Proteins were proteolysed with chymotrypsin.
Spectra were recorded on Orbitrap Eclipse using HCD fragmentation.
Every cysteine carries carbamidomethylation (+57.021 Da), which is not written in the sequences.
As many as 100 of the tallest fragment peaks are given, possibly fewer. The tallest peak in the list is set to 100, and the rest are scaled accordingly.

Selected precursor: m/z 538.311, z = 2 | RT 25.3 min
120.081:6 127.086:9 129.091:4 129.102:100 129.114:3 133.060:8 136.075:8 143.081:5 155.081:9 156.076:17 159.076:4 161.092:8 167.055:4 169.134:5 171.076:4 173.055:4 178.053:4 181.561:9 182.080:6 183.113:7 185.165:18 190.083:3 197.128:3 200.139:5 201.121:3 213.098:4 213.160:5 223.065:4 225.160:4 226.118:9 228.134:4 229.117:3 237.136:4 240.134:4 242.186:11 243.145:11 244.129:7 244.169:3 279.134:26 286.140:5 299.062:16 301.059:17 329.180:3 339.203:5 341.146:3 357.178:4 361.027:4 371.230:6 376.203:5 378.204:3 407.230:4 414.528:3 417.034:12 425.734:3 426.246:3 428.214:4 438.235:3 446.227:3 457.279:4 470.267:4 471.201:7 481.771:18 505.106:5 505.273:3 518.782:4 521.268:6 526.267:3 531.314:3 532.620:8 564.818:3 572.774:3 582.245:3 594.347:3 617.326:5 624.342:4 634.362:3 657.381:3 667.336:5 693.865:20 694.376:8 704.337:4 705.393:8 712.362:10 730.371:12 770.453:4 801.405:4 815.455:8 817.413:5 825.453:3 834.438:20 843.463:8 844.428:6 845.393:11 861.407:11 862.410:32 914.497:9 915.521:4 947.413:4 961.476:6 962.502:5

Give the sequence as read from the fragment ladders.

Precursor m/z 538.311, charge 2+, neutral mass 1074.607 Da.

y series (read from the C-terminus; start 19.018, water plus a proton):
y1 182.080: +163.062 = Y
y2 279.134: +97.054 = P
y3 407.230: +128.096 = K
y4 521.268: +114.038 = N
y5 634.362: +113.094 = L/I
y6 705.393: +71.031 = A
y7 834.438: +129.045 = E
From the final y ion to the full peptide (MH+): 241.18 = a gap consistent with K + L/I

From the N-terminus, the b series, with one proton (1.007) as its origin:
b2 242.186: +241.179 = a gap consistent with K + L/I
b3 371.230: +129.044 = E

Result: <gap 241.179>EALNKPY, incomplete where a mass is shown. L = Leu or Ile.

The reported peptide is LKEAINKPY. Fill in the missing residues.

- LK: calculated 241.179, observed 241.179
The whole peptide comes to 1074.607 Da, against 1074.607 measured.

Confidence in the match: 0.99
What each peak is:
- y1+ +Y, 182.080
- y2+ +P, 279.134
- y3+ +K, 407.230
- y4+ +N, 521.268
- y5+ +I, 634.362
- y6+ +A, 705.393
- y7+ +E, 834.438
- y8++ +K, 481.771
- b2+ +LK, 242.186
- b3+ +E, 371.230
- y5-NH3+, 617.326
- y7-NH3+, 817.413
- b2-NH3+, 225.160
- Imm-Y, 136.075